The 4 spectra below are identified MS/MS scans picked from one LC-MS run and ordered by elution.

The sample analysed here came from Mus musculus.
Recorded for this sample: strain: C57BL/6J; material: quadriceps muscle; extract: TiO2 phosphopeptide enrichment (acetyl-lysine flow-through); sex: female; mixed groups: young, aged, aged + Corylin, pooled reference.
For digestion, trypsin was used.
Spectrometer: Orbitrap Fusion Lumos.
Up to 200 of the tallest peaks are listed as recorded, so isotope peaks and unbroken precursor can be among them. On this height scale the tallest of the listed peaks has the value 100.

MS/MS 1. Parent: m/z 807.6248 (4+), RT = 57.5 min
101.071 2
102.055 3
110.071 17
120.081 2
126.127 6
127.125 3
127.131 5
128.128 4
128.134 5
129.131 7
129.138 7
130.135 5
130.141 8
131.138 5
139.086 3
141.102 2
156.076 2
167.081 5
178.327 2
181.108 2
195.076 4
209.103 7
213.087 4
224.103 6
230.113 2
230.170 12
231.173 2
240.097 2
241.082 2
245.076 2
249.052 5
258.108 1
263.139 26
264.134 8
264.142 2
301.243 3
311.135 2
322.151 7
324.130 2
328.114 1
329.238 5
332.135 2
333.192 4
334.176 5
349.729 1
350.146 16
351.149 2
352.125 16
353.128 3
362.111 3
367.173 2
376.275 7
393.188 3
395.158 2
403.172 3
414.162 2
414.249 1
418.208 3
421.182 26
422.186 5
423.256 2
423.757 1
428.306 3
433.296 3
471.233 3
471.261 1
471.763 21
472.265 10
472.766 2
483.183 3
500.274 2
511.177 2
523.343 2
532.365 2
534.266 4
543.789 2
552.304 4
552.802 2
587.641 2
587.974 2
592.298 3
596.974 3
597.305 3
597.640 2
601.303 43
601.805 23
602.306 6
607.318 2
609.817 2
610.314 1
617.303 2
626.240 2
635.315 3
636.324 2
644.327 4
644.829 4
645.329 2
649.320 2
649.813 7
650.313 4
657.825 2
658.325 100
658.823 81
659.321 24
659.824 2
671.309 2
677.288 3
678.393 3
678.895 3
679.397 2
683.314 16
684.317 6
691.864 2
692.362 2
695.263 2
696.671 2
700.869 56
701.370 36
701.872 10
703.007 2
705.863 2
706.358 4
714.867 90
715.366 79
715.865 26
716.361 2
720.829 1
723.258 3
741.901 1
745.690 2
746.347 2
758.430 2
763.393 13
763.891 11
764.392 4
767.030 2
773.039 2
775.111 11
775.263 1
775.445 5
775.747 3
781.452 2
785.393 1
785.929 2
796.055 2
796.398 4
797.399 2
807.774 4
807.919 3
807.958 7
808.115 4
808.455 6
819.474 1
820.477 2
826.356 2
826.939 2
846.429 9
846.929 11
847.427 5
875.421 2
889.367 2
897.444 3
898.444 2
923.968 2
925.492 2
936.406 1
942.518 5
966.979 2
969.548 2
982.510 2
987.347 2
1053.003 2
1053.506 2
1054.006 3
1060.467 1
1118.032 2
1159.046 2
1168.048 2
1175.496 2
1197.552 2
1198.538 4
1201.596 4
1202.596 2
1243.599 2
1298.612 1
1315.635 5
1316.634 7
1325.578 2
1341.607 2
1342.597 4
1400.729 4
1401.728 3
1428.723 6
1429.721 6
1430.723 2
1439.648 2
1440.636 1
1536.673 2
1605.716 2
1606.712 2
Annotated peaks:
  263.139 y2 +PF
  334.176 y3 +A
  471.233 y4 +H
  683.314 y6 +PD
  796.398 y7 +L
  897.444 y8 +T
  1197.552 y11 +GDQ
  1341.607 y13 +GS
  671.309 y13++
  329.238 b1 +[TMT6plex]-V
  428.306 b2 +V
  349.729 b5++ +GGR
  414.249 b6++ +E
  942.518 b7 +N[Deamidated]
  471.763 b7++
  500.274 b8++ +G
  543.789 b9++ +S
  1201.596 b10 +D
  601.303 b10++
  1315.635 b11 +N
  658.325 b11++
  1428.723 b12 +L
  714.867 b12++
  763.393 b13++ +P
  925.492 b7-NH3
  982.510 b8-NH3
  592.298 b10-H2O++
  1298.612 b11-NH3
  649.320 b11-H2O++
  649.813 b11-NH3++
  705.863 b12-H2O++
  706.358 b12-NH3++
  846.429 b15-H3PO4++
  966.979 b18-H3PO4++
  1053.003 b20-H3PO4++
  301.243 a1
  1400.729 a12
  181.108 int(HA-CO)
  209.103 int(HA)
  213.087 int(PD)
  230.113 int(QT)
  245.076 int(EN[Deamidated])
  324.130 int(DHA)
  350.146 int(PDH)
  362.111 int(PPS[Phospho])
  414.162 int(PGSGD)
  421.182 int(PDHA)
  101.071 imm. Q
  102.055 imm. E
  110.071 imm. H
  120.081 imm. F
  230.170 whole tag
  126.127 reporter ion
  127.125 reporter ion
  127.131 reporter ion
  128.128 reporter ion
  128.134 reporter ion
  129.131 reporter ion
  129.138 reporter ion
  130.135 reporter ion
  130.141 reporter ion
  131.138 reporter ion
  231.173 whole tag isotope
  264.142 y2 isotope
  351.149 int(PDH) isotope
  422.186 int(PDHA) isotope
  472.265 b7++ isotope
  472.766 b7++ 2nd isotope
  601.805 b10++ isotope
  602.306 b10++ 2nd isotope
  650.313 b11-NH3++ isotope
  658.823 b11++ isotope
  659.321 b11++ 2nd isotope
  659.824 b11++ 3rd isotope
  684.317 y6 isotope
  715.366 b12++ isotope
  715.865 b12++ 2nd isotope
  716.361 b12++ 3rd isotope
  763.891 b13++ isotope
  764.392 b13++ 2nd isotope
  797.399 y7 isotope
  846.929 b15-H3PO4++ isotope
  847.427 b15-H3PO4++ 2nd isotope
  898.444 y8 isotope
  1053.506 b20-H3PO4++ isotope
  1054.006 b20-H3PO4++ 2nd isotope
  1202.596 b10 isotope
  1316.634 b11 isotope
  1401.728 a12 isotope
  1429.721 b12 isotope
  1430.723 b12 2nd isotope
Sequences that fit:
* [TMT6plex]-VVGGREN[Deamidated]GSDNLPPS[Phospho]PGSGDQTLPDHAPF - 0.90
PTMs: a TMT 6/10/11-plex tag on the N-terminus, deamidation on N7 and phosphorylation on S15 | Chemical formula: C132[13C]4H209N37[15N]O51P | Theoretical neutral mass: 3226.4771 Da

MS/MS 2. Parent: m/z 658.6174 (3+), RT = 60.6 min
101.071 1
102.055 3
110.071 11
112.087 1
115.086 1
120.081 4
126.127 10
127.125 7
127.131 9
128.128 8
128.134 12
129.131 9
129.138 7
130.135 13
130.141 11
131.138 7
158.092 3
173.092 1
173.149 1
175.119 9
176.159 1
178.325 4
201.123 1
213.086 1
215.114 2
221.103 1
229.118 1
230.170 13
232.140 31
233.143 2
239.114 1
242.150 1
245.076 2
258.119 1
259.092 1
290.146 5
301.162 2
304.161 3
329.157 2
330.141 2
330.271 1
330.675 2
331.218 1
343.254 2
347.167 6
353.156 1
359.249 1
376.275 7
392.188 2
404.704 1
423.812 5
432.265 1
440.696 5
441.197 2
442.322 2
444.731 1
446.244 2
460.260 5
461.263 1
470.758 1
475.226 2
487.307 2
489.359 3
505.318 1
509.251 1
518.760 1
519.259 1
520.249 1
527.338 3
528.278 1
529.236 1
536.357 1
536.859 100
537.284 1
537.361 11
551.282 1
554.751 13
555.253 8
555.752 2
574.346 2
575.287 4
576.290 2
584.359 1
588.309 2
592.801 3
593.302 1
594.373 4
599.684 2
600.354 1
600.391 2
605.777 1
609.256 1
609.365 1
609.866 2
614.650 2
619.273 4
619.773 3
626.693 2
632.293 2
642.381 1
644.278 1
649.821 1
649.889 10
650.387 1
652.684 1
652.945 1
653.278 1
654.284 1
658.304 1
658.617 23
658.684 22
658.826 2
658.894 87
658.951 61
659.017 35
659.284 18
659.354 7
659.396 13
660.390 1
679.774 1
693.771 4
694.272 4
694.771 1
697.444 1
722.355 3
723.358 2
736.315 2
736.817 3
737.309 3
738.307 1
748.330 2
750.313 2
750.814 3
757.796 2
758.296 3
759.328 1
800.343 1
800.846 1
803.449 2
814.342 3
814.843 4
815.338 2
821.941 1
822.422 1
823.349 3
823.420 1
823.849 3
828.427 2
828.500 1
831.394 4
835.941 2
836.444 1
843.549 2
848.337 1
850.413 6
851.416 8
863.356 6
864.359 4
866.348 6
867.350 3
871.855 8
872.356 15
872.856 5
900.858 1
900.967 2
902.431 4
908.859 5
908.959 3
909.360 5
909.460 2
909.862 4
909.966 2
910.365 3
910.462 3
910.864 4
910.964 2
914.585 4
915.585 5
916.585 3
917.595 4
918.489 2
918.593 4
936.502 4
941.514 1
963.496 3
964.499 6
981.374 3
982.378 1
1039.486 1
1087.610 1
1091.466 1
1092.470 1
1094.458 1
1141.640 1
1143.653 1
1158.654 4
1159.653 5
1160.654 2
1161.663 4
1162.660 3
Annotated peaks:
  175.119 y1 +R
  232.140 y2 +G
  347.167 y3 +N[Deamidated]
  475.226 y4 +Q
  588.309 y5 +L
  737.309 y6 +C[Methylthio]
  866.348 y7 +E
  981.374 y8 +D
  1094.458 y9 +I
  757.796 y12++ +C[Methylthio]RD
  331.218 b1 +[TMT6plex]-T
  460.260 b2 +E
  609.256 b3 +C[Methylthio]
  440.696 b5++ +RD
  554.751 b7++ +ID
  619.273 b8++ +E
  693.771 b9++ +C[Methylthio]
  750.313 b10++ +L
  814.342 b11++ +Q
  871.855 b12++ +N[Deamidated]
  158.092 y1-NH3
  215.114 y2-NH3
  329.157 y3-H2O
  330.141 y3-NH3
  848.337 y7-H2O
  748.330 b4-NH3
  863.356 b5-NH3
  1091.466 b7-NH3
  432.265 a2
  652.945 p-NH3+++
  658.617 p+++
  101.071 imm. Q
  102.055 imm. E
  112.087 imm. R-NH3
  230.170 whole tag
  126.127 reporter ion
  127.125 reporter ion
  127.131 reporter ion
  128.128 reporter ion
  128.134 reporter ion
  129.131 reporter ion
  129.138 reporter ion
  130.135 reporter ion
  130.141 reporter ion
  131.138 reporter ion
  233.143 y2 isotope
  441.197 b5++ isotope
  461.263 b2 isotope
  555.253 b7++ isotope
  555.752 b7++ 2nd isotope
  619.773 b8++ isotope
  653.278 p-NH3+++ isotope
  694.272 b9++ isotope
  694.771 b9++ 2nd isotope
  738.307 y6 isotope
  750.814 b10++ isotope
  814.843 b11++ isotope
  815.338 b11++ 2nd isotope
  864.359 b5-NH3 isotope
  867.350 y7 isotope
  872.356 b12++ isotope
  872.856 b12++ 2nd isotope
  982.378 y8 isotope
  1092.470 b7-NH3 isotope
Sequences that fit:
* [TMT6plex]-TEC[Methylthio]RDIDEC[Methylthio]LQN[Deamidated]GR - 0.99
PTMs: a TMT 6/10/11-plex tag on the N-terminus, methylthio (MMTS) blocking on C3, methylthio (MMTS) blocking on C9 and deamidation on N12 | Chemical formula: C73[13C]4H129N22[15N]O29S4 | Theoretical neutral mass: 1972.8314 Da | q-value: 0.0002

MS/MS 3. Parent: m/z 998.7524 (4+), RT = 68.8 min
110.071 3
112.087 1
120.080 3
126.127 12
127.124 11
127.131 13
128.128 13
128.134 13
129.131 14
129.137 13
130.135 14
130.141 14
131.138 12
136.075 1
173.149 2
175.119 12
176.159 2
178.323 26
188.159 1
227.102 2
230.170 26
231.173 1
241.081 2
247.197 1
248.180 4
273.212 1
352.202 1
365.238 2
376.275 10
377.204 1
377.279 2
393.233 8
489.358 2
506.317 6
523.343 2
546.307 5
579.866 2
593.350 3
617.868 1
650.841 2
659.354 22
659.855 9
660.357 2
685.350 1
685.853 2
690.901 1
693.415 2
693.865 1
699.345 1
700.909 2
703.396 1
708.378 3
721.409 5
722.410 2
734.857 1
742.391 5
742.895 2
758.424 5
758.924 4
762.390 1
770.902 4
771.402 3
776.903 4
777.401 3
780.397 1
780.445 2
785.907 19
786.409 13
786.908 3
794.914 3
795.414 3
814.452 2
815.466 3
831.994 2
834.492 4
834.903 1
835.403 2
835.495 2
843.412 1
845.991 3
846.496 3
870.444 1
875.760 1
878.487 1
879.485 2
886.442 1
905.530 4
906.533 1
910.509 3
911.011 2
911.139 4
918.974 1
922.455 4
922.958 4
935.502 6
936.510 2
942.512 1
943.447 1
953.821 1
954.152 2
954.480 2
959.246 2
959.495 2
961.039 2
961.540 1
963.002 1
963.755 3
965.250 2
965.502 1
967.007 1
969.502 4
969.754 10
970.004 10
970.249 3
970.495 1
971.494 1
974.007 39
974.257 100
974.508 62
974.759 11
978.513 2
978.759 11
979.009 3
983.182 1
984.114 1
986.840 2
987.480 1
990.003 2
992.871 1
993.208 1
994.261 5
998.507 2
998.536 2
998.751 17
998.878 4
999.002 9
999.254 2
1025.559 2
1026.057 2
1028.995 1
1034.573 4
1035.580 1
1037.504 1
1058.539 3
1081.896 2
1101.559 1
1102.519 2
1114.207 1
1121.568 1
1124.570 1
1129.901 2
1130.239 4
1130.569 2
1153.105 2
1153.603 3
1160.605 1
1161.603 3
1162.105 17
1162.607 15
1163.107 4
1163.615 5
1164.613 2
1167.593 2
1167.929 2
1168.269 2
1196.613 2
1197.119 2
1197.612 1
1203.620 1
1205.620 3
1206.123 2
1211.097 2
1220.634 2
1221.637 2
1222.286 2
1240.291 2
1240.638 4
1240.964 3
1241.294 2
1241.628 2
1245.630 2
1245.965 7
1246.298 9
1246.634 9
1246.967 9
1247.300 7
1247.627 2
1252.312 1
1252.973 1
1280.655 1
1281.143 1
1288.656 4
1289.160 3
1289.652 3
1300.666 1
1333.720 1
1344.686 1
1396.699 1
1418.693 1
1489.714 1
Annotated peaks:
  175.119 y1 +R
  708.378 y6
  878.487 y8 +GI
  935.502 y9 +G
  546.307 y10++ +R
  659.354 y12++ +PE
  834.903 y15++ +SPS[Phospho]
  393.233 b1 +[TMT6plex]-Y
  506.317 b2 +L
  593.350 b3 +S
  721.409 b4 +Q
  834.492 b5 +L
  905.530 b6 +A
  1034.573 b7 +E
  1220.634 b9 +EG
  1333.720 b10 +L
  845.991 b11++ +K[TMT6plex]
  910.509 b12++ +E
  961.039 b13++ +T
  1025.559 b14++ +E
  1162.105 b17++ +GTD
  1205.620 b18++ +S
  1114.207 b27+++
  1300.666 y12-NH3
  650.841 y12-NH3++
  693.865 y13-H3PO4++
  742.391 y14-H3PO4++
  785.907 y15-H3PO4++
  922.455 y18-H3PO4++
  1037.504 y20-H3PO4++
  1280.655 y22-H3PO4++
  703.396 b4-H2O
  1153.105 b17-H2O++
  1153.603 b17-NH3++
  1196.613 b18-H2O++
  1245.630 b19-NH3++
  1288.656 b20-H3PO4++
  365.238 a1
  693.415 a4
  974.007 p-H3PO4++++
  998.507 p++++
  110.071 imm. H
  112.087 imm. R-NH3
  136.075 imm. Y
  230.170 whole tag
  126.127 reporter ion
  127.124 reporter ion
  127.131 reporter ion
  128.128 reporter ion
  128.134 reporter ion
  129.131 reporter ion
  129.137 reporter ion
  130.135 reporter ion
  130.141 reporter ion
  131.138 reporter ion
  231.173 whole tag isotope
  659.855 y12++ isotope
  660.357 y12++ 2nd isotope
  722.410 b4 isotope
  742.895 y14-H3PO4++ isotope
  786.409 y15-H3PO4++ isotope
  786.908 y15-H3PO4++ 2nd isotope
  835.403 y15++ isotope
  835.495 b5 isotope
  846.496 b11++ isotope
  879.485 y8 isotope
  906.533 b6 isotope
  911.011 b12++ isotope
  922.958 y18-H3PO4++ isotope
  936.510 y9 isotope
  961.540 b13++ isotope
  974.257 p-H3PO4++++ isotope
  974.508 p-H3PO4++++ 2nd isotope
  974.759 p-H3PO4++++ 3rd isotope
  998.751 p++++ isotope
  999.002 p++++ 2nd isotope
  999.254 p++++ 3rd isotope
  1026.057 b14++ isotope
  1035.580 b7 isotope
  1162.607 b17++ isotope
  1163.107 b17++ 2nd isotope
  1163.615 b17++ 3rd isotope
  1197.119 b18-H2O++ isotope
  1197.612 b18-H2O++ 2nd isotope
  1206.123 b18++ isotope
  1221.637 b9 isotope
  1289.160 b20-H3PO4++ isotope
  1289.652 b20-H3PO4++ 2nd isotope
Sequences that fit:
* [TMT6plex]-YLSQLAEEGLK[TMT6plex]ETEGTDSPS[Phospho]PERGGIGPHLER picked at isotope +1 - 0.95
PTMs: a TMT 6/10/11-plex tag on the N-terminus, a TMT 6/10/11-plex tag on K11 and phosphorylation on S20 | Chemical formula: C163[13C]8H275N44[15N]2O61P | Theoretical neutral mass: 3989.9778 Da | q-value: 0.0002

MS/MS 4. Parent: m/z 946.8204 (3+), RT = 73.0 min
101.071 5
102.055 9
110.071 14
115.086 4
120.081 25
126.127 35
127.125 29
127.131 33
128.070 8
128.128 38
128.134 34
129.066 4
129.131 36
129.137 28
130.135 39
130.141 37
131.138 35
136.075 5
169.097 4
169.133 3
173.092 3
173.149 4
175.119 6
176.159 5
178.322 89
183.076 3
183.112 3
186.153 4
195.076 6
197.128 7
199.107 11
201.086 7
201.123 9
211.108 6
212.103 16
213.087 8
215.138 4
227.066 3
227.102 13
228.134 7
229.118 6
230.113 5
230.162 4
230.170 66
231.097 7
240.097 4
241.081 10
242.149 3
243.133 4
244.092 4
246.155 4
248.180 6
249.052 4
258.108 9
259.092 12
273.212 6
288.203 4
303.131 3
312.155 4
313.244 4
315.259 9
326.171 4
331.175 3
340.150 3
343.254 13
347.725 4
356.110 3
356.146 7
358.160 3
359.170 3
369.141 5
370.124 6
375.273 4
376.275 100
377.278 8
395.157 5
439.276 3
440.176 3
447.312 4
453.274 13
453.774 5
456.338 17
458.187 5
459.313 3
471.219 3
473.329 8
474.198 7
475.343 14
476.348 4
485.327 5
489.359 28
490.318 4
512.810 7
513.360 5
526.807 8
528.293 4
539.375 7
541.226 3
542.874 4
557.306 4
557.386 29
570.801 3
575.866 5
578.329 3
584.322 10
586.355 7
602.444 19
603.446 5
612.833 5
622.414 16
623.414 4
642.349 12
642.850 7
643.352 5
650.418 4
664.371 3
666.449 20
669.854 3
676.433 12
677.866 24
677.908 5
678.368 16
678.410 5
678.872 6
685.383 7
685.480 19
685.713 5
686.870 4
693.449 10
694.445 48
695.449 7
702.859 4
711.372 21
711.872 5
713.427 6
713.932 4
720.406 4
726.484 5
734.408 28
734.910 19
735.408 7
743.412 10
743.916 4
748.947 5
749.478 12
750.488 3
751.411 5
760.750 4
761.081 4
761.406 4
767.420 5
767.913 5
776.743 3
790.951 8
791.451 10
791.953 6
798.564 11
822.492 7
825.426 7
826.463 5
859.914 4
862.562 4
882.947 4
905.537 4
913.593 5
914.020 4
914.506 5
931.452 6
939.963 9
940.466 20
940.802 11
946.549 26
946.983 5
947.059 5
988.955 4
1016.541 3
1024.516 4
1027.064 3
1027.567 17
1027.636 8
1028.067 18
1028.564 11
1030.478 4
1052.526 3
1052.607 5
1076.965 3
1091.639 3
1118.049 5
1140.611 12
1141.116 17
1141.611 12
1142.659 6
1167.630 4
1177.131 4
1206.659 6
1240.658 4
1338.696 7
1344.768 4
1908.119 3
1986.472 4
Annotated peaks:
  376.275 y1 +K[TMT6plex]
  489.359 y2 +I
  602.444 y3 +L
  749.478 y4 +M[Oxidation]
  862.562 y5 +I
  1091.639 y7 +ND
  1206.659 y8 +D
  343.254 b1 +[TMT6plex]-I
  456.338 b2 +I
  557.386 b3 +T
  694.445 b4 +H
  347.725 b4++
  905.537 b6 +PN
  453.274 b6++
  1052.607 b7 +F
  526.807 b7++
  1167.630 b8 +N[Deamidated]
  584.322 b8++
  612.833 b9++ +G
  1338.696 b10 +N
  669.854 b10++
  988.955 b15++
  685.480 y4-CH4SO
  798.564 y5-CH4SO
  913.593 y6-CH4SO
  1027.636 y7-CH4SO
  1142.659 y8-CH4SO
  539.375 b3-H2O
  676.433 b4-H2O
  711.372 b11-H3PO4++
  767.913 b12-H3PO4++
  825.426 b13-H3PO4++
  939.963 b15-H3PO4++
  315.259 a1
  666.449 a4
  359.170 int(PNF)
  458.187 int(LDND)
  474.198 int(PNFN[Deamidated])
  110.071 imm. H
  120.081 imm. F
  230.170 whole tag
  126.127 reporter ion
  127.125 reporter ion
  127.131 reporter ion
  128.128 reporter ion
  128.134 reporter ion
  129.131 reporter ion
  129.137 reporter ion
  130.135 reporter ion
  130.141 reporter ion
  131.138 reporter ion
  377.278 y1 isotope
  453.774 b6++ isotope
  603.446 y3 isotope
  695.449 b4 isotope
  711.872 b11-H3PO4++ isotope
  750.488 y4 isotope
  940.466 b15-H3PO4++ isotope
Sequences that fit:
* [TMT6plex]-IITHPNFN[Deamidated]GNT[Phospho]LDNDIM[Oxidation]LIK[TMT6plex] - 0.90
PTMs: a TMT 6/10/11-plex tag on the N-terminus, deamidation on N8, phosphorylation on T11, oxidation on M17 and a TMT 6/10/11-plex tag on K20 | Chemical formula: C117[13C]8H203N28[15N]2O40PS | Theoretical neutral mass: 2837.4440 Da